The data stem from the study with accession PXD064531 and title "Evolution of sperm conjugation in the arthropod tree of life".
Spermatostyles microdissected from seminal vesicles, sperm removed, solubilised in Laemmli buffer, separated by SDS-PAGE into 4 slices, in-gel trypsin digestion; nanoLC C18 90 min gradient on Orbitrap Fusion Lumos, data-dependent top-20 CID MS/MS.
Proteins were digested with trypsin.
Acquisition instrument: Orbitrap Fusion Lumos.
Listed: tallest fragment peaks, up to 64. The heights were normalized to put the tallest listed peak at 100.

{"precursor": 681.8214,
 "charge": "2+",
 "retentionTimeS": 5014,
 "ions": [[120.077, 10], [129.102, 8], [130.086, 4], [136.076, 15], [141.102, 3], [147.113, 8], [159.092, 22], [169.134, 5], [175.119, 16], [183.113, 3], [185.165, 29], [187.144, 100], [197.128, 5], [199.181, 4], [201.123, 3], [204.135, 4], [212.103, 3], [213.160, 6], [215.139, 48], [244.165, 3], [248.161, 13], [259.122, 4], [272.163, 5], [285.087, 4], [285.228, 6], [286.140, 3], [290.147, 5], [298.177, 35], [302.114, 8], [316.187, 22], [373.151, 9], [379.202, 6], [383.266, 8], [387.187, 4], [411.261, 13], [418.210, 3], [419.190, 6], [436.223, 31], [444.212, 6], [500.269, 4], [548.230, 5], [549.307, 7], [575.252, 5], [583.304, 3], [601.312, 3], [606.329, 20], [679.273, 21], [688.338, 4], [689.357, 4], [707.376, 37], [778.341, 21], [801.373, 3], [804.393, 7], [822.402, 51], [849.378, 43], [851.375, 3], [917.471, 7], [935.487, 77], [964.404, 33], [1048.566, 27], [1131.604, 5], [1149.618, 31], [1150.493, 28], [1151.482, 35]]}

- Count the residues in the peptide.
  11 amino acid residues.

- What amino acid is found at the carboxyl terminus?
  R = arginine.

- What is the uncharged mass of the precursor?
  It comes to 1361.628 Da, via (m/z − 1.00728) × 2.

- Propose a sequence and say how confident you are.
  VIWDAVMEEDR
Certainty: very strong

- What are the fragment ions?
  Imm-W = 159.092, y(1) = 175.119, a(2) = 185.165, b(2) = 213.160, int DAV = 286.140, y(2) = 290.147, int WDA = 373.151, y(3) = 419.190, y(4) = 548.230, y(5) = 679.273, y(6) = 778.341, y(7) = 849.378, y(8) = 964.404, y(9) = 1150.493
Another precursor seems to contribute: TLTIIDTGIGMTK [z=2] - y(1) = 147.113, b(2) = 215.139, y(2) = 248.161, b(3) = 316.187, y(3) = 379.202, y(4) = 436.223, y(5) = 549.307, y(6) = 606.329, y(7) = 707.376, y(8) = 822.402, y(9) = 935.487, y(10) = 1048.566, y(11) = 1149.618